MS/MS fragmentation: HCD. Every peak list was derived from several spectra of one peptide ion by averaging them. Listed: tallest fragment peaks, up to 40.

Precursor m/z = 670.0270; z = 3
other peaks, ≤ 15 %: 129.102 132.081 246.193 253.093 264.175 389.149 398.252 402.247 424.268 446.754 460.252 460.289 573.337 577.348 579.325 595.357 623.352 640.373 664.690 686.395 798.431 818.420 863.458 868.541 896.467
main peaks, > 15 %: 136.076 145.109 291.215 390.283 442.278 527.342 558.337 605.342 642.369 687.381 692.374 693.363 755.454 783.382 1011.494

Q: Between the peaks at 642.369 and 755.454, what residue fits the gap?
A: Here the gap is 113.085, a match for leucine or isoleucine (L/I) with its residue mass of 113.084.

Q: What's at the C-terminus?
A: The residue is lysine (K).

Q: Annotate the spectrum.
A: 291.215: y1; 390.283: y2; 527.342: y3; 264.175: y3^2; 642.369: y4; 755.454: y5; 868.541: y6; 693.363: y10^2; 460.289: b3; 623.352: b4; 783.382: b5; 896.467: b6; 1011.494: b7; 442.278: b3-H2O; 605.342: b4-H2O; 595.357: a4; 253.093: DH internal; 389.149: C[Carbamidomethyl]LD internal; 136.076: Y immonium; 145.109: whole tag

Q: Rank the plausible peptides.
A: {"[iTRAQ4plex]-LTTYC[Carbamidomethyl]LDEIIDHVK[iTRAQ4plex]": "99%"}

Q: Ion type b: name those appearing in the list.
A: b3, b4, b5, b6 and b7.